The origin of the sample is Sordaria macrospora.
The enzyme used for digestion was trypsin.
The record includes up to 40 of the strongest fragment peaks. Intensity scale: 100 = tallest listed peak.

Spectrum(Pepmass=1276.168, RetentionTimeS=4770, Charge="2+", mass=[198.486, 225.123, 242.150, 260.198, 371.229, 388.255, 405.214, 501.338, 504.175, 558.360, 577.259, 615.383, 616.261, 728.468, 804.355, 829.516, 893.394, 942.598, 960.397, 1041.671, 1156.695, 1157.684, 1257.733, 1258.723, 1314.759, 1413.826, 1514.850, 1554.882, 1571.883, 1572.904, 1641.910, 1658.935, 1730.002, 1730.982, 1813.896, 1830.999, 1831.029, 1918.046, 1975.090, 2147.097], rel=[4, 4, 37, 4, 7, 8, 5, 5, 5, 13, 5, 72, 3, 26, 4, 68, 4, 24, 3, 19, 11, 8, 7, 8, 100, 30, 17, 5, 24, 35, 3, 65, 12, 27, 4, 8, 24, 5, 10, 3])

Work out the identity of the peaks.
y2 +IK 260.198, y3 +Q 388.255, y4 +L 501.338, y5 +G 558.360, y6 +G 615.383, y7 +L 728.468, y8 +T 829.516, y9 +I 942.598, y10 +V 1041.671, y11 +D 1156.695, y12 +T 1257.733, y13 +G 1314.759, y14 +V 1413.826, y15 +T 1514.850, y16 +G 1571.883, y17 +S 1658.935, y18 +A 1730.002, y19 +T 1831.029, y20 +S 1918.046, y21 +G 1975.090, y23 +GD 2147.097, b2 +IQ 242.150, b3 +Y 405.214, b5 +GD 577.259, b9 893.394, y3-NH3 371.229, y16-NH3 1554.882, y17-NH3 1641.910, b2-NH3 225.123, b6-H2O 616.261, b8-H2O 804.355

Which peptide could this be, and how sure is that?
IQYGDGSTASGTVGTDVITLGGLQIK
Confidence in the match: very strong

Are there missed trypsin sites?
It has none.

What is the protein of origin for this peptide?
Peptidase A1 domain-containing protein (SMACR_07843, A0A8S8ZLD4), residues 176 to 201.